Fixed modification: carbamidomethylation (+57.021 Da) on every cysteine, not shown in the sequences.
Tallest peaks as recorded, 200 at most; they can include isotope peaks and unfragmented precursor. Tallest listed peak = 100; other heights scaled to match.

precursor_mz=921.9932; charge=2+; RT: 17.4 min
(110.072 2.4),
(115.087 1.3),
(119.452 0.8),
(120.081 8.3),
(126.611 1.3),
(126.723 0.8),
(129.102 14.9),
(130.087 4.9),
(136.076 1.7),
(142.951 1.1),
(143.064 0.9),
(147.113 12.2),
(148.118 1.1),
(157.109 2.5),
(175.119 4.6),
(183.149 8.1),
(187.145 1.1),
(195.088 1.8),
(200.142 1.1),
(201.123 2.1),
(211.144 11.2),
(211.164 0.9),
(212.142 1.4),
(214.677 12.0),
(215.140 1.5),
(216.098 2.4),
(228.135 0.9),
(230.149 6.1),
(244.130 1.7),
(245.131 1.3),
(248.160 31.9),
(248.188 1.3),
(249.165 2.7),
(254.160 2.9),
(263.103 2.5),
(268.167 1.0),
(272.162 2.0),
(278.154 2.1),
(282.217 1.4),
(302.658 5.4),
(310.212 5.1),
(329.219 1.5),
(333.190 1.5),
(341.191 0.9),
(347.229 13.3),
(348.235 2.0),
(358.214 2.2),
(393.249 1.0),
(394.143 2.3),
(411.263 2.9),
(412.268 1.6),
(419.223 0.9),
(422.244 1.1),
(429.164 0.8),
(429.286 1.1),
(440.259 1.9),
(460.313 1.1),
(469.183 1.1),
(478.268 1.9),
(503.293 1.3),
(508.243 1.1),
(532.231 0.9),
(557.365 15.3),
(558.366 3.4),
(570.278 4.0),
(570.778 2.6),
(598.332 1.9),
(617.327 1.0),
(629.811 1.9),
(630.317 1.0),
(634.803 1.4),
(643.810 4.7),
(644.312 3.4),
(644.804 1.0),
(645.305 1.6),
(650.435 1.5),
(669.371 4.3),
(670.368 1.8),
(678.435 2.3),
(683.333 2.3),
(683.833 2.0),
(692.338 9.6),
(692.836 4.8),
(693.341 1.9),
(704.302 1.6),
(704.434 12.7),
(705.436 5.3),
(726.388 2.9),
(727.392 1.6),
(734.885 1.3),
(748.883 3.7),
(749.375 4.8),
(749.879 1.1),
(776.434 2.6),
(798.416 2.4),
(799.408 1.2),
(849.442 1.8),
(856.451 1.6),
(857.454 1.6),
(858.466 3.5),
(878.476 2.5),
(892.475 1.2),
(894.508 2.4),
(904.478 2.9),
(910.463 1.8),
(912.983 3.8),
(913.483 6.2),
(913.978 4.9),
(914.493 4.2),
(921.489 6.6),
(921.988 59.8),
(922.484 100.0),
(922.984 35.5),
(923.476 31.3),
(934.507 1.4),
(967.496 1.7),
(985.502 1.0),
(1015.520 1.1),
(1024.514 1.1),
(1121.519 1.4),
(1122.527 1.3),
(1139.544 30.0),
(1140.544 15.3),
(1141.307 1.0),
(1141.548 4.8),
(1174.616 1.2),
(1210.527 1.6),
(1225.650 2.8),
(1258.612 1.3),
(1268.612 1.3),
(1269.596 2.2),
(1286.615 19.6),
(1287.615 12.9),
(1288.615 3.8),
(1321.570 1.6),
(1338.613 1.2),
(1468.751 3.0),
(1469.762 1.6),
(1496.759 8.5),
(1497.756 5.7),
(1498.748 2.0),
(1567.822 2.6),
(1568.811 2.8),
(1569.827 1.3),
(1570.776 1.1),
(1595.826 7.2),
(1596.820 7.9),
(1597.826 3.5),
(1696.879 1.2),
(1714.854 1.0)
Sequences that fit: {"RPSVGTAGPSGGDFPLVTK": 0.99}
Mods: none
Precursor mass error: +4.5 ppm
From protein: ribose-5-phosphate isomerase (LOC100828827, I1GMM6)
Protein positions: 221-239
Interpreted peaks:
immonium F	120.08
y1-H2O	129.10
y1-NH3	130.09
y1	147.11
y1 isotope	148.12
internal-PL-CO	183.15
internal-VT	201.12
internal-PL	211.14
y2-H2O	230.15
internal-SVG	244.13
internal-FP	245.13
y2	248.16
y2 isotope	249.17
b2	254.16
internal-DF	263.10
internal-PLV	310.21
y3-H2O	329.22
b3	341.19
y3	347.23
y3 isotope	348.24
internal-FPL	358.21
internal-PLVT	411.26
a4	412.27
b4-H2O	422.24
b4	440.26
y4	460.31
y5	557.37
y5 isotope	558.37
b13^2	570.28
b13^2 isotope	570.78
b6	598.33
b14-H2O^2	634.80
b14^2	643.81
b14^2 isotope	644.31
b7	669.37
b7 isotope	670.37
b15-H2O^2	683.33
b15-H2O^2 isotope	683.83
b15^2	692.34
b15^2 isotope	692.84
b15^2 2nd isotope	693.34
y6	704.43
y6 isotope	705.44
b8	726.39
b8 isotope	727.39
b16^2	748.88
b17^2	798.42
y8-H2O	858.47
b10-H2O	892.48
b10	910.46
precursor-H2O^2	912.98
precursor-NH3^2	913.48
precursor-NH3^2 isotope	913.98
precursor^2	921.99
precursor^2 isotope	922.48
precursor^2 2nd isotope	922.98
b11	967.50
b12	1024.51
b13-H2O	1121.52
b13-H2O isotope	1122.53
b13	1139.54
b13 isotope	1140.54
b13 2nd isotope	1141.55
y12	1174.62
a14	1258.61
b14-H2O	1268.61
b14-NH3	1269.60
b14	1286.62
b14 isotope	1287.62
b14 2nd isotope	1288.62
a16	1468.75
a16 isotope	1469.76
b16	1496.76
b16 isotope	1497.76
b16 2nd isotope	1498.75
a17	1567.82
b17	1595.83
b17 isotope	1596.82
b17 2nd isotope	1597.83
b18	1696.88

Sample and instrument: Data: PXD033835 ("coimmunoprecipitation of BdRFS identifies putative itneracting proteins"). The sample originates from Brachypodium distachyon. The study looks for proteins that interact with the Brachypodium distachyon Regulator of Stress and Flowering protein (BdRFS) in healthy leaf tissue. An N-terminally His-SUMO-tagged BdRFS, truncated by its first 45 residues to make it soluble, was used as bait for co-immunoprecipitation, and the eluted proteins were identified by LC-MS/MS. Sample conditions: material: leaf; health: healthy; extract: co-immunoprecipitation eluate, in-gel trypsin digest. The proteins underwent trypsin digestion. Peptides were fragmented with HCD and the spectra were recorded on Q Exactive HF.